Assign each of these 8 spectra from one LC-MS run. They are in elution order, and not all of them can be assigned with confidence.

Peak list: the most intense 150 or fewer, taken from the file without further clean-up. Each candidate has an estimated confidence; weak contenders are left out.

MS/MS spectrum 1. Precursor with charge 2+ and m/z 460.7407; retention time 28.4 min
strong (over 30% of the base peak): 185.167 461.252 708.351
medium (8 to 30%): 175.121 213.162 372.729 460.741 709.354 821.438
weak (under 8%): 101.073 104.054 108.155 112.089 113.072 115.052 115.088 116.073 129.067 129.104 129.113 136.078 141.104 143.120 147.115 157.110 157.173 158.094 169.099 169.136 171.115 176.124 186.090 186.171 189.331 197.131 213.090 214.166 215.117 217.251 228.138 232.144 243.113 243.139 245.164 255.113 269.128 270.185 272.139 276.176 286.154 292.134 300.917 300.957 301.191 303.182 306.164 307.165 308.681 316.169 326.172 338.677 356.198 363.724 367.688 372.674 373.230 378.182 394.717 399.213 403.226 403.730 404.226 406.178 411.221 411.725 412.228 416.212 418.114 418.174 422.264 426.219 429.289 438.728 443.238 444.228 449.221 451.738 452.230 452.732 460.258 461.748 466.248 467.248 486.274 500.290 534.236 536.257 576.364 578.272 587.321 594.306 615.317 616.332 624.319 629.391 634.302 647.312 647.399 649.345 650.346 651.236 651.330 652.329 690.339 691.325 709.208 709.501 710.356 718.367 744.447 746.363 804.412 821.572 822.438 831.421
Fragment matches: 175.121 [y1 +R], 306.164 [y2 +M], 536.257 [y4 +TE], 649.345 [y5 +L], 403.226 [y6++ +R], 272.139 [b2 +DR], 486.274 [b4 +LT], 615.317 [b5 +E], 746.363 [b6 +M], 157.110 [y1-H2O], 158.094 [y1-NH3], 316.169 [y5-H2O++], 394.717 [y6-NH3++], 255.113 [b2-NH3], 587.321 [a5], 718.367 [a6], 451.738 [precursor-H2O++], 452.230 [precursor-NH3++], 460.741 [precursor++], 104.054 [immonium M], 112.089 [immonium R-NH3], 176.124 [y1 isotope], 307.165 [y2 isotope], 403.730 [y6++ isotope], 452.732 [precursor-NH3++ isotope], 650.346 [y5 isotope]
Best candidate: DRLTEMR - 0.90
Molecular formula: C36H65N13O13S
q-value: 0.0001
Probably co-isolated: VLGGQYQR, 2+, precursor 460.76. Ions: 213.162 [b2], 270.185 [b3], 303.182 [y2], 466.248 [y3], 594.306 [y4], 651.330 [y5], 708.351 [y6], 821.438 [y7]

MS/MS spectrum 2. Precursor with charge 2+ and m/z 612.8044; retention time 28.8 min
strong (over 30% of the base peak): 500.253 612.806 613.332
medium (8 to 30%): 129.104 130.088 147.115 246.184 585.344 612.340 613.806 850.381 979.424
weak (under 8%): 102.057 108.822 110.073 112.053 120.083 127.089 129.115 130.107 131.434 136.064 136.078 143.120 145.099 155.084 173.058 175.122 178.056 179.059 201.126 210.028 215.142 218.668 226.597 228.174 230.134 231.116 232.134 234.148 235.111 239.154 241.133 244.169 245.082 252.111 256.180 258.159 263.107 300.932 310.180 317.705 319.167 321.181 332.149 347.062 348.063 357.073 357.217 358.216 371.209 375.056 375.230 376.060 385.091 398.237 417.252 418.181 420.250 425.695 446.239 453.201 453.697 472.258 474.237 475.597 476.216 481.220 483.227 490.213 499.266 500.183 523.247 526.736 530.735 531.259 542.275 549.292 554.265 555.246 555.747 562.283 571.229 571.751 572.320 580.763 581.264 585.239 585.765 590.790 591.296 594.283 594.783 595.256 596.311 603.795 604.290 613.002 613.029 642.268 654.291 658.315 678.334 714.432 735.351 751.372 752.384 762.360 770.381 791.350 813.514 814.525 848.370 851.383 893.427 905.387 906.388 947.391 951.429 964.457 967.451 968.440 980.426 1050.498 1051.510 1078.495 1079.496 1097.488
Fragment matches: 147.115 [y1 +K], 246.184 [y2 +V], 375.230 [y3 +E], 751.372 [y7], 967.451 [y9 +SE], 562.283 [y10++ +R], 258.159 [b2 +TR], 474.237 [b4 +SE], 531.259 [b5 +G], 678.334 [b6 +F], 735.351 [b7 +G], 850.381 [b8 +D], 425.695 [b8++], 979.424 [b9 +E], 490.213 [b9++], 1078.495 [b10 +V], 129.104 [y1-H2O], 130.088 [y1-NH3], 228.174 [y2-H2O], 357.217 [y3-H2O], 241.133 [b2-NH3], 446.239 [a4], 951.429 [a9], 1050.498 [a10], 603.795 [precursor-H2O++], 612.806 [precursor++], 102.057 [immonium E], 120.083 [immonium F], 129.115 [immonium R], 130.107 [y1-H2O isotope], 851.383 [b8 isotope], 980.426 [b9 isotope], 1051.510 [a10 isotope], 1079.496 [b10 isotope]
Best candidate: TRSEGFGDEVK - 0.99
Molecular formula: C51H81N15O20
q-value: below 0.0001

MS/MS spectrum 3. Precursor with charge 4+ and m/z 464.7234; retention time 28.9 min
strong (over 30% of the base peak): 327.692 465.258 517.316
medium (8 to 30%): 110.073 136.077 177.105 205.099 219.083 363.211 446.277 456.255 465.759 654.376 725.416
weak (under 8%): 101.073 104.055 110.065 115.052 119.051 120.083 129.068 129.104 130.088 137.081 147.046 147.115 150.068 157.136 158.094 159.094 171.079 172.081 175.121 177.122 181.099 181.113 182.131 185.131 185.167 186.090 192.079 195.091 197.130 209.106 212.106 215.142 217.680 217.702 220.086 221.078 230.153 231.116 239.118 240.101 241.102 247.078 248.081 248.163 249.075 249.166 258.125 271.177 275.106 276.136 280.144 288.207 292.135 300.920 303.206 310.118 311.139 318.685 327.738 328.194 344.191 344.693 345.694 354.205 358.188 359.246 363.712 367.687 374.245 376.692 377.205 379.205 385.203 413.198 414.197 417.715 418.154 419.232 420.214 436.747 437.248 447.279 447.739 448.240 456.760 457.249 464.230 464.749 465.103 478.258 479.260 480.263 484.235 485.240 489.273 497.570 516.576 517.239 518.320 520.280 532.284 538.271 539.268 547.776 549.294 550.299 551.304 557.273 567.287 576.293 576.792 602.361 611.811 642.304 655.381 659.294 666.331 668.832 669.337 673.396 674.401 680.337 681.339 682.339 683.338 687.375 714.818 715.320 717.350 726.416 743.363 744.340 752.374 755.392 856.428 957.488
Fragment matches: 147.115 [y1 +K], 248.163 [y2 +T], 420.214 [y4 +GD], 557.273 [y5 +H], 743.363 [y6 +W], 856.428 [y7 +I], 957.488 [y8 +T], 547.776 [y9++ +H], 576.293 [y10++ +G], 611.811 [y11++ +A], 668.832 [y12++ +N], 484.235 [y13+++ +N], 292.135 [b2 +YQ], 129.104 [y1-H2O], 130.088 [y1-NH3], 230.153 [y2-H2O], 539.268 [y5-H2O], 567.287 [y10-H2O++], 717.350 [y13-NH3++], 275.106 [b2-NH3], 101.073 [immonium Q], 110.073 [immonium H], 136.077 [immonium Y], 159.094 [immonium W], 137.081 [immonium Y isotope], 249.166 [y2 isotope], 576.792 [y10++ isotope], 669.337 [y12++ isotope]
Best candidate: YQGGNNAGHTIWHGDTK - 0.90
Molecular formula: C80H114N26O26
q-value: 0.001
Probably co-isolated: GFAHASALR, 2+, precursor 465.26. Ions: 175.121 [y1], 205.099 [b2], 276.136 [b3], 288.207 [y2], 359.246 [y3], 413.198 [b4], 446.277 [y4], 517.316 [y5], 642.304 [b7], 654.376 [y6], 725.416 [y7], 755.392 [b8]

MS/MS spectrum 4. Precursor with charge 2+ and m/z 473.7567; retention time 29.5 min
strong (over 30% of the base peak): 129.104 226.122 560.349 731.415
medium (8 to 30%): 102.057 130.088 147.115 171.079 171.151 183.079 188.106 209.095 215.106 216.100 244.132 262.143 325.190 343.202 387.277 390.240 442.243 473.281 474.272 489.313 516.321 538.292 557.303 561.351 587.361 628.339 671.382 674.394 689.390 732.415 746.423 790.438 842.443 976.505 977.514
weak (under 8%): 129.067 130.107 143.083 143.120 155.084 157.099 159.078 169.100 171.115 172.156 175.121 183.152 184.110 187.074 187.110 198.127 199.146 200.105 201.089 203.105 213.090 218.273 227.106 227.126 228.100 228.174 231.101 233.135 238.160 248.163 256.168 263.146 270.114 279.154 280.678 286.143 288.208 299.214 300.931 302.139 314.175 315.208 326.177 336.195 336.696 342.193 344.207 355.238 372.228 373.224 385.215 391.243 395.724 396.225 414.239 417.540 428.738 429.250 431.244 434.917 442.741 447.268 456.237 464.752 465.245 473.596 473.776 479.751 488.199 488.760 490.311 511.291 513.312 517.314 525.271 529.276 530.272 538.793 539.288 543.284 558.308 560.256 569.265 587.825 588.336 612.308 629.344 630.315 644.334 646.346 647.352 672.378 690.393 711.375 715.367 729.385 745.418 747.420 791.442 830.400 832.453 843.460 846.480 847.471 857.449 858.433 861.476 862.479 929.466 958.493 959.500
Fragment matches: 175.121 [y1 +R], 288.208 [y2 +L], 387.277 [y3 +V], 516.321 [y4 +E], 587.361 [y5 +A], 674.394 [y6 +S], 731.415 [y7 +G], 216.100 [b2 +NT], 188.106 [a2], 464.752 [precursor-H2O++], 465.245 [precursor-NH3++], 102.057 [immonium E], 732.415 [y7 isotope]
Best candidate: NTGSAEVLR - 0.90
Molecular formula: C38H67N13O15
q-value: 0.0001
Probably co-isolated: DKVVDATEAVKDK, 3+, precursor 473.26. Ions: 147.115 [y1], 244.132 [b2], 262.143 [y2], 343.202 [b3], 390.240 [y3], 489.313 [y4], 557.303 [b5], 560.349 [y5], 628.339 [b6], 689.390 [y6], 729.385 [b7], 790.438 [y7], 858.433 [b8], 861.476 [y8], 929.466 [b9], 976.505 [y9]

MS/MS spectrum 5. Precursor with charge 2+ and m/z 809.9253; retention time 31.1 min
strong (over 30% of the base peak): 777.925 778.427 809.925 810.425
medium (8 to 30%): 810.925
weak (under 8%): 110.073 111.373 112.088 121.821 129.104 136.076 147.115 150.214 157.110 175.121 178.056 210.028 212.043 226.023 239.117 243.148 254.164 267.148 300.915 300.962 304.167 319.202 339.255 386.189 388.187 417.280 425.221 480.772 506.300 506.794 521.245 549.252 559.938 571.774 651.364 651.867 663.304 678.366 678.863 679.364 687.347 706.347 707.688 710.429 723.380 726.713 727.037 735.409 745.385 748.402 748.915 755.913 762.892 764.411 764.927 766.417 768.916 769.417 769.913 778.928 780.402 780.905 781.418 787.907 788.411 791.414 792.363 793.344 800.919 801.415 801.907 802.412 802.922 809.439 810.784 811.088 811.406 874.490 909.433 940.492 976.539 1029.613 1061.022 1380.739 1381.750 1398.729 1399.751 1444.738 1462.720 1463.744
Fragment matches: 175.121 [y1 +R], 304.167 [y2 +E], 1462.720 [y13], 254.164 [b2 +RP], 710.429 [b6], 1444.738 [b13], 388.187 [y3-NH3], 687.347 [y6-CH4SO], 1398.729 [y13-CH4SO], 339.255 [a3], 800.919 [precursor-H2O++], 801.415 [precursor-NH3++], 112.088 [immonium R-NH3]
Best candidate: RPIITEASM[+15.9949]AQTER - 0.60 or other - 0.40

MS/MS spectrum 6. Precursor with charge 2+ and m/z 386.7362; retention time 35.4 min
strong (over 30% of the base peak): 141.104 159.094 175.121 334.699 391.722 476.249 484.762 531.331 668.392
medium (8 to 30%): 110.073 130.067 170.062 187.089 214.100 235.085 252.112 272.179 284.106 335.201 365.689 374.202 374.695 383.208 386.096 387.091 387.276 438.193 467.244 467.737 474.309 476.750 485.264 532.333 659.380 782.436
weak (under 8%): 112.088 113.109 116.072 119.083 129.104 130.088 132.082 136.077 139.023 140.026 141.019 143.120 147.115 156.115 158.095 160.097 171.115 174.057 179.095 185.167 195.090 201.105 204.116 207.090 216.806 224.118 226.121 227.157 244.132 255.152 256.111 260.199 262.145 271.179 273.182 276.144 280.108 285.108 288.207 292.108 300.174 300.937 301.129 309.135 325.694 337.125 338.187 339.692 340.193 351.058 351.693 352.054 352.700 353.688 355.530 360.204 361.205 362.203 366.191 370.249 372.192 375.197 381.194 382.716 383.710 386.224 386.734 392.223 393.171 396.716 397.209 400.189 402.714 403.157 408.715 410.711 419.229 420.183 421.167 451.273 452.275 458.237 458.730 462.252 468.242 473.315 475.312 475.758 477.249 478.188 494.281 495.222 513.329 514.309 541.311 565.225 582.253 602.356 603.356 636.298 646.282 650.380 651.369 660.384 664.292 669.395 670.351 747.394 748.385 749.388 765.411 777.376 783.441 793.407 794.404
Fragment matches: 147.115 [y1 +K], 260.199 [y2 +L], 473.315 [y4 +NV], 602.356 [y5 +E], 659.380 [y6 +G], 171.115 [b2 +IG], 129.104 [y1-H2O], 130.088 [y1-NH3], 143.120 [a2], 386.734 [precursor++], 603.356 [y5 isotope], 660.384 [y6 isotope]
Best candidate: IGENVLK - 0.90
Molecular formula: C34H61N9O11
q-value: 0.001

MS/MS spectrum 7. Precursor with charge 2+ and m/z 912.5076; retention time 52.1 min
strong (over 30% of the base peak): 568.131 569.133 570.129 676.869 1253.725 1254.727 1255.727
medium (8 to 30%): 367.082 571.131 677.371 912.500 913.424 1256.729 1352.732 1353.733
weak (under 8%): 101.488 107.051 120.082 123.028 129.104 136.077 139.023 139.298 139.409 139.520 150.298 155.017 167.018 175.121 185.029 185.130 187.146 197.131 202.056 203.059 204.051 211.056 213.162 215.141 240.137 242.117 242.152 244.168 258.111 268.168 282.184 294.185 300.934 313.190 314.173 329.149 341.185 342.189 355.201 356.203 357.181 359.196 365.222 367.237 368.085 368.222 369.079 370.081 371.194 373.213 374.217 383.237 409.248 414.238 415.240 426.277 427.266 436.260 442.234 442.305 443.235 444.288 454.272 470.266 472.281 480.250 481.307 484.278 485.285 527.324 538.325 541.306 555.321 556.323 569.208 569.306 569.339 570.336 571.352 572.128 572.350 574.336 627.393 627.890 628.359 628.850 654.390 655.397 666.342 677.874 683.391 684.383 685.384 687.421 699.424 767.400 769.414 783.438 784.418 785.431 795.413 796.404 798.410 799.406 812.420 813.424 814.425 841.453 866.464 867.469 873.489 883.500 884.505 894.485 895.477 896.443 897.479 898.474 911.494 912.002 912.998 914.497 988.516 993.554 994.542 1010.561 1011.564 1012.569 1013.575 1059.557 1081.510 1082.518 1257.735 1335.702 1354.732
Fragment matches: 175.121 [y1 +R], 574.336 [y5], 687.421 [y6 +I], 873.489 [y8 +AD], 988.516 [y9 +D], 1059.557 [y10 +A], 1352.732 [y13 +PPV], 676.869 [y13++], 215.141 [b2 +IT], 373.213 [b4 +AS], 472.281 [b5 +V], 569.339 [b6 +P], 485.285 [y4-H2O], 785.431 [y7-NH3], 1335.702 [y13-NH3], 197.131 [b2-H2O], 268.168 [b3-H2O], 355.201 [b4-H2O], 454.272 [b5-H2O], 187.146 [a2], 444.288 [a5], 356.203 [b4-H2O isotope], 677.371 [y13++ isotope], 677.874 [y13++ 2nd isotope], 1353.733 [y13 isotope], 1354.732 [y13 2nd isotope]
Best candidate: ITASVPPVADADIASLQR - 0.90
Molecular formula: C79H134N22O27
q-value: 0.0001

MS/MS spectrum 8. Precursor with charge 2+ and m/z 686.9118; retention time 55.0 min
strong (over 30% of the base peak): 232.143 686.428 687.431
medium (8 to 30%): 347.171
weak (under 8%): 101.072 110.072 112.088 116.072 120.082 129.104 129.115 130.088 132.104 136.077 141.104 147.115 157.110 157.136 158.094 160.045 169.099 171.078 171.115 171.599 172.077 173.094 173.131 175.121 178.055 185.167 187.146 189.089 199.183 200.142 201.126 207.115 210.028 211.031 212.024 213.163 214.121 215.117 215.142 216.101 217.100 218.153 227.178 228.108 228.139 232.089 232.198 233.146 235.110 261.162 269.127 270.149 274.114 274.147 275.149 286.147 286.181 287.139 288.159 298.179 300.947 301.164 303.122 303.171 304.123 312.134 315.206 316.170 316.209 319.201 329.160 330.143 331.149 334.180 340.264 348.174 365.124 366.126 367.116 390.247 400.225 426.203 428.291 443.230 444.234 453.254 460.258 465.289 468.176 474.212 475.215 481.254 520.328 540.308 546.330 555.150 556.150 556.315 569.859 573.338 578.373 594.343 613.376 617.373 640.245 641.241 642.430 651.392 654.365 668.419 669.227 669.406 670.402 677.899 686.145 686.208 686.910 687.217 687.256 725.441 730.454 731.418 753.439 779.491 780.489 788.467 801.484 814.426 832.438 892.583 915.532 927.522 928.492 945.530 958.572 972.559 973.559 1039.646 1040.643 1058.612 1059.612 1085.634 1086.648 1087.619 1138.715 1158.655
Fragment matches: 147.115 [y1 +K], 218.153 [y2 +A], 315.206 [y3 +P], 428.291 [y4 +L], 642.430 [y6 +TI], 779.491 [y7 +H], 390.247 [y7++], 892.583 [y8 +L], 1039.646 [y9 +F], 520.328 [y9++], 1138.715 [y10 +V], 569.859 [y10++], 613.376 [y11++ +S], 235.110 [b2 +FS], 334.180 [b3 +V], 481.254 [b4 +F], 594.343 [b5 +L], 832.438 [b7 +HT], 945.530 [b8 +I], 1058.612 [b9 +L], 129.104 [y1-H2O], 130.088 [y1-NH3], 200.142 [y2-H2O], 201.126 [y2-NH3], 298.179 [y3-NH3], 217.100 [b2-H2O], 316.170 [b3-H2O], 814.426 [b7-H2O], 927.522 [b8-H2O], 207.115 [a2], 453.254 [a4], 677.899 [precursor-H2O++], 686.910 [precursor++], 110.072 [immonium H], 120.082 [immonium F], 316.209 [y3 isotope], 780.489 [y7 isotope], 1040.643 [y9 isotope], 1059.612 [b9 isotope]
Best candidate: FSVFLHTILPAK - 0.90
Molecular formula: C68H105N15O15
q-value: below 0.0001
Probably co-isolated: STVIGNALANITAK, 2+, precursor 686.90. Ions: 189.089 [b2], 288.159 [b3], 319.201 [y3], 546.330 [y5], 617.373 [y6], 730.454 [y7], 915.532 [y9], 972.559 [y10]

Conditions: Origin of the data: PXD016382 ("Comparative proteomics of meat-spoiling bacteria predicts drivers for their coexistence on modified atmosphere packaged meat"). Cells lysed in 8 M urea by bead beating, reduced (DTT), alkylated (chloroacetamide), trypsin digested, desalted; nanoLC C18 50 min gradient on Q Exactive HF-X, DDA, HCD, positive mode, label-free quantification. Experimental condition: material: bacterial cells; medium: meat simulation medium; time: exponential growth phase. Proteins were cut into peptides with trypsin. Fragment spectra were generated by HCD and measured on Q Exactive HF-X.